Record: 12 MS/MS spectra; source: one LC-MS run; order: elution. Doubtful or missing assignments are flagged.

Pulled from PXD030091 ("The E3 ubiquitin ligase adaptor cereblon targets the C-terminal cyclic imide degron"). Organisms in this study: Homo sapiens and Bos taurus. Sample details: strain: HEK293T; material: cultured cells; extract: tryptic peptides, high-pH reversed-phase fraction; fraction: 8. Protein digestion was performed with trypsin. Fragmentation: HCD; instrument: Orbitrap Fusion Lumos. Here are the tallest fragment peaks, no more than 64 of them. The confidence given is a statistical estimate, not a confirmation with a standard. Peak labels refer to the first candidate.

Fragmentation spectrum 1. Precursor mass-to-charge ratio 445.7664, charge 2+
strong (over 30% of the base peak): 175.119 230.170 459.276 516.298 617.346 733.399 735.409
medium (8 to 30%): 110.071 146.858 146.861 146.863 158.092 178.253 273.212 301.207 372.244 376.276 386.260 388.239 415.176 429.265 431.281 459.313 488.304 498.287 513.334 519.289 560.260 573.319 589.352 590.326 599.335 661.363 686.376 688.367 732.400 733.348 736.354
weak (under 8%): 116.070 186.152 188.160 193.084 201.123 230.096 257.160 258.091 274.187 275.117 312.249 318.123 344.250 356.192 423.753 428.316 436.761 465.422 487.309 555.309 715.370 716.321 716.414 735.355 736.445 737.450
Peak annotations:
158.092  y1-NH3
175.119  y1
230.170  intact tag
257.160  y2-NH3
273.212  a1
274.187  y2
301.207  b1
344.250  a2
372.244  b2
429.265  b3
436.761  parent-H2O++
488.304  a4
498.287  b4-H2O
516.298  b4
519.289  y5
589.352  a5
590.326  y6
599.335  b5-H2O
617.346  b5
716.414  b6
Candidate sequences:
1. [+229.1629]-AAGSTVR - 0.85
Mods: a TMT 6/10/11-plex tag on the N-terminus
Monoisotopic mass: 889.5184 Da
Precursor mass error: -0.2 ppm
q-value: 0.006

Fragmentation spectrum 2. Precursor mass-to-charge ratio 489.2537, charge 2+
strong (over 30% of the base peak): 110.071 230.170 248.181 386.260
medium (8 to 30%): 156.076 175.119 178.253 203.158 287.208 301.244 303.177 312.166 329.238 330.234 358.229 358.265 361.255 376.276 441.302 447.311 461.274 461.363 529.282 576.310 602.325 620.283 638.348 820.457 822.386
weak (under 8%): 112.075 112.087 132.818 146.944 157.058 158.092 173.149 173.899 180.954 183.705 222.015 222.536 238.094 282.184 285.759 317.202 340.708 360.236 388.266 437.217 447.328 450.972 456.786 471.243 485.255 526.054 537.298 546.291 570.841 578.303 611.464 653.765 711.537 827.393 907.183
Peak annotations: no assignments
Candidate sequences: no confident match

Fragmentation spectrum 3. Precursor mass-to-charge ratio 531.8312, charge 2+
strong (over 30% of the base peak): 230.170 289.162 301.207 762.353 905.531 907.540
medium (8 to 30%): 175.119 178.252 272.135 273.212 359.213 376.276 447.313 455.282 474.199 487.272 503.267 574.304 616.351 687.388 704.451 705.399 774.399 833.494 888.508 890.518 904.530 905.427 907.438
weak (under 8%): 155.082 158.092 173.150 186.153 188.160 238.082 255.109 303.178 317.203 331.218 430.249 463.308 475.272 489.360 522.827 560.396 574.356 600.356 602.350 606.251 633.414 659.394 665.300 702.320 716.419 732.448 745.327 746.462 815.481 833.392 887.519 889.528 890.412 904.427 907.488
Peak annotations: no assignments
Candidate sequences: not identified

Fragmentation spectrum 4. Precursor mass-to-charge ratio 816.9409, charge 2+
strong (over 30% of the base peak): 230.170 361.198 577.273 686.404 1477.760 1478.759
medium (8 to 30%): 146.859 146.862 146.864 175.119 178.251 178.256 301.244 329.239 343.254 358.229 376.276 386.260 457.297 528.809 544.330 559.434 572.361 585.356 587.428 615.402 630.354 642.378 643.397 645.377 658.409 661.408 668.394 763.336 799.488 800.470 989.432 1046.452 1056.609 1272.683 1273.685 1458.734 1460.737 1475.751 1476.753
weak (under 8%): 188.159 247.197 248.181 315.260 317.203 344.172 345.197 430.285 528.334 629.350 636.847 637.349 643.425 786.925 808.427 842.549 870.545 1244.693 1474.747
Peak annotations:
175.119  y1
230.170  intact tag
344.172  y2-NH3
361.198  y2
528.809  b6++
559.434  a1
577.273  y4
587.428  b1
636.847  b8++
637.349  b8++ isotope
763.336  y6
808.427  parent-NH3++
842.549  a4
870.545  b4
989.432  y8
1046.452  y9
1056.609  b6
1244.693  a8
1272.683  b8
1273.685  b8 isotope
Candidate sequences:
1. [+229.1629]-K[+229.1629]GPEADSEWR - 0.90
Mods: a TMT 6/10/11-plex tag on the N-terminus and a TMT 6/10/11-plex tag on K1
Monoisotopic mass: 1631.8673 Da
Precursor mass error: -0.0 ppm
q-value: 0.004
Protein: Eukaryotic translation initiation factor 3 subunit A (EIF3A, Q14152)

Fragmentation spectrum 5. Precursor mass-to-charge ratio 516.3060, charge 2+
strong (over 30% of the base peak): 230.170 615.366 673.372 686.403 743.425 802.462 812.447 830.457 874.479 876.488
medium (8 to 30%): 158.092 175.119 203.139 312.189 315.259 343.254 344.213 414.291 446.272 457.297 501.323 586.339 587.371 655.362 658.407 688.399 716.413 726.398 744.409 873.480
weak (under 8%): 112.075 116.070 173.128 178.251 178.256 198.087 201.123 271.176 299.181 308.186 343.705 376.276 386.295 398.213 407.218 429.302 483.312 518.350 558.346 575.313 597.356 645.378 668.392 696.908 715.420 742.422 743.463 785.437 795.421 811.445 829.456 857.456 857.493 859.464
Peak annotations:
158.092  y1-NH3
175.119  y1
230.170  intact tag
271.176  y2-NH3
344.213  b1
429.302  a2
446.272  y4
457.297  b2
558.346  a3
575.313  y5
586.339  b3
645.378  a4
655.362  b4-H2O
673.372  b4
688.399  y6
716.413  a5
726.398  b5-H2O
744.409  b5
857.493  b6
Candidate sequences:
1. [+229.1629]-NLESALR - 0.90
Mods: a TMT 6/10/11-plex tag on the N-terminus
Monoisotopic mass: 1030.5974 Da
Precursor mass error: +0.0 ppm
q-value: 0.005

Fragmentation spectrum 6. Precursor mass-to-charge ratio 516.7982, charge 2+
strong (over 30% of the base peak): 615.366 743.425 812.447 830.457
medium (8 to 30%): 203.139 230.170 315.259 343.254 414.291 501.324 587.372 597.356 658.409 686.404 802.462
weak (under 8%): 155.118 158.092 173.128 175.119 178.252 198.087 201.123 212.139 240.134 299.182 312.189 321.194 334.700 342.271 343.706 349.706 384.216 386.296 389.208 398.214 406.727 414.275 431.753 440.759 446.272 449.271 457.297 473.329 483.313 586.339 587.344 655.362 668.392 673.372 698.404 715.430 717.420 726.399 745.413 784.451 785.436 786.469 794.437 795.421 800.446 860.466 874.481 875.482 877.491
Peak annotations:
173.128  int. SI-CO
201.123  int. SI
203.139  y2
230.170  intact tag
315.259  a1
343.254  b1
386.296  a2
414.291  b2
473.329  a3
483.313  b3-H2O
501.324  b3
587.372  a4
597.356  b4-H2O
615.366  b4
658.409  a5
668.392  b5-H2O
686.404  b5
715.430  a6
726.399  b6-NH3
743.425  b6
802.462  a7
812.447  b7-H2O
830.457  b7
Candidate sequences:
1. [+229.1629]-IASNAGSIA - 0.90
Mods: a TMT 6/10/11-plex tag on the N-terminus
Monoisotopic mass: 1031.5814 Da
Precursor mass error: +0.4 ppm
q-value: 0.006

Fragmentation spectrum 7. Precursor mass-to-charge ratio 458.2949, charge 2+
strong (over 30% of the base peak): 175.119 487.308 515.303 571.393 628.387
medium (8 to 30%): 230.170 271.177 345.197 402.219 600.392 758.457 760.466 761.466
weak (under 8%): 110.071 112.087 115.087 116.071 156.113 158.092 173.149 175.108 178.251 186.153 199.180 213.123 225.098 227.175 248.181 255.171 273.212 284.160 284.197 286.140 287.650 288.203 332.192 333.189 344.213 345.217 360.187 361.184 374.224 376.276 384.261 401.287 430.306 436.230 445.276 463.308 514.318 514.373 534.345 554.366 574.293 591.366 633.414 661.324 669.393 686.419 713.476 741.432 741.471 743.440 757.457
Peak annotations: no assignments
Candidate sequences: unidentified

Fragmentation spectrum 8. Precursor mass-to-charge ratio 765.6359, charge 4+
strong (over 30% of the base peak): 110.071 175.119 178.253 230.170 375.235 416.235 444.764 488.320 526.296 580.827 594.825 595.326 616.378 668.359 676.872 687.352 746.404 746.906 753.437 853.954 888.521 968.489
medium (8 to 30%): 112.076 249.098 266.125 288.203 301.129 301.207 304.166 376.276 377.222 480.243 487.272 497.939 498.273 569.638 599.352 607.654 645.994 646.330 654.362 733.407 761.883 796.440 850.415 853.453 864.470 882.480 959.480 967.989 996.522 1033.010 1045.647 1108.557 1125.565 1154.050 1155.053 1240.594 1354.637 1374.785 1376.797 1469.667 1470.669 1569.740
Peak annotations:
110.071  imm. H
175.119  y1
230.170  intact tag
266.125  int. HQ
288.203  y2
301.129  int. YH
301.207  b1
375.235  y3
377.222  y6++
416.235  b2
488.320  y4
497.939  b8+++
498.273  b8+++ isotope
599.352  y5-NH3
616.378  y5
746.404  b8++
746.906  b8++ isotope
753.437  y6
853.453  b10++
864.470  y7-H2O
882.480  y7
959.480  b12-NH3++
967.989  b12++
968.489  b12++ isotope
996.522  y8
1125.565  y9
1154.050  b15++
1240.594  y10
1354.637  y11
1469.667  y12
Candidate sequences:
1. [+229.1629]-ADRDYHFK[+229.1629]VDNDENEHQLSLR - 0.99
Mods: a TMT 6/10/11-plex tag on the N-terminus and a TMT 6/10/11-plex tag on K8
Monoisotopic mass: 3058.5263 Da
Precursor mass error: -3.8 ppm
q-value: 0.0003

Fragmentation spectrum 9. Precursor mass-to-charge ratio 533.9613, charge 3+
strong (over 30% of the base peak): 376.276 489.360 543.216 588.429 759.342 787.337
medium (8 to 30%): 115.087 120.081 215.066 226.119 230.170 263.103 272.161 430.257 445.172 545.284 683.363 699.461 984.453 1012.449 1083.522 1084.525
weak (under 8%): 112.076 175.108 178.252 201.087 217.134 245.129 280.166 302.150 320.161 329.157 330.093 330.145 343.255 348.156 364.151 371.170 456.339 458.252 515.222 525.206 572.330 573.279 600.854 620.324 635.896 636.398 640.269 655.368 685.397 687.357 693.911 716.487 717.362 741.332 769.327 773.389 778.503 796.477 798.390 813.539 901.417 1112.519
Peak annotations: no assignments
Candidate sequences: not identified

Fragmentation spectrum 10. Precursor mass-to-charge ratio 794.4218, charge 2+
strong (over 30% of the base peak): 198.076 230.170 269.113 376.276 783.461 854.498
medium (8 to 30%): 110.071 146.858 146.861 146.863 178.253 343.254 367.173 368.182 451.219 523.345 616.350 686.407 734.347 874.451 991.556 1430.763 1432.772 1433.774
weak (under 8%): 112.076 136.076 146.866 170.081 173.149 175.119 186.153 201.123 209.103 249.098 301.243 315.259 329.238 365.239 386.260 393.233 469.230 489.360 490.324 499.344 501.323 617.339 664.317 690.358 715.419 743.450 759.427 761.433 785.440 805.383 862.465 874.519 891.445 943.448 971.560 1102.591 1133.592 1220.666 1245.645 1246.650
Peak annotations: no assignments
Candidate sequences: no peptide assigned

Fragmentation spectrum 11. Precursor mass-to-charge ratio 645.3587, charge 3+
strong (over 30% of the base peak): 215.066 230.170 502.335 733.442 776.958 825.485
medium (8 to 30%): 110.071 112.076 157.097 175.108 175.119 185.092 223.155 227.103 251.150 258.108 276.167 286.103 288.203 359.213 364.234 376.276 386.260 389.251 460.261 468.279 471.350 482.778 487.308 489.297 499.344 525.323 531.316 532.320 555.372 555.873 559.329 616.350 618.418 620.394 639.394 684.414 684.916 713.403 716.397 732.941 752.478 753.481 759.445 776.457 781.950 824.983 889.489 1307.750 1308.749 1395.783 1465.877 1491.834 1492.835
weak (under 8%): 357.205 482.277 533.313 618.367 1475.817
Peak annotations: no assignments
Candidate sequences: unidentified

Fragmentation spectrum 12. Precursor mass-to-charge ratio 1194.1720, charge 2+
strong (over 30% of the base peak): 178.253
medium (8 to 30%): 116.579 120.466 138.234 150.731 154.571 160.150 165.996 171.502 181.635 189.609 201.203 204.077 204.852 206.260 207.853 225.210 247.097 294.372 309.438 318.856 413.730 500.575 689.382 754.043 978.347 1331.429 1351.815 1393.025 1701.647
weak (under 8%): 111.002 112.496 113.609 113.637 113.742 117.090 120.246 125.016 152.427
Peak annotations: no assignments
Candidate sequences: unknown